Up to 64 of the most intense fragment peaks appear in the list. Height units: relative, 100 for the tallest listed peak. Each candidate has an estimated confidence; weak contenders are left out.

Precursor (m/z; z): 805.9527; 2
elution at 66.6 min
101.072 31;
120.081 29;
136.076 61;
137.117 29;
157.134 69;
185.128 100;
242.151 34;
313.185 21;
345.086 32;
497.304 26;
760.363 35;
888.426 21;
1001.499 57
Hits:
#1 ALLQAILQTEDM(+15.99)LK(+8.01): 90%
Modified residues: oxidation on M12 and a heavy SILAC label on K14
Formula: C64[13C]6H123N15[15N]2O23S
Calculated mass: 1609.8840 Da
Error: +4.2 ppm
From protein: Desmoplakin (DSP, P15924)
Fragment matches:
| m/z | ion |
|---|---|
| 101.072 | immonium Q |
| 137.117 | y1-18 |
| 157.134 | a2 |
| 185.128 | b2 |
| 242.151 | internal-LQ |
| 313.185 | internal-LQA |
| 497.304 | b5 |
| 760.363 | y6 |
| 888.426 | y7 |
| 1001.499 | y8 |

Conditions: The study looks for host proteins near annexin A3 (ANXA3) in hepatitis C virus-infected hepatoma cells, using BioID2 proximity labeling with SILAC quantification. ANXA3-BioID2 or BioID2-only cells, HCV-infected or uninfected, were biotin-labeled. Recorded for this sample: organism: Homo sapiens; hepatitis C virus; strain: Huh7.5; material: cell lysate streptavidin pull-down; extract: biotinylated proteins, streptavidin enrichment, in-gel trypsin digest. The proteins had been digested by trypsin. MS instrument: Q Exactive | fragmentation: HCD.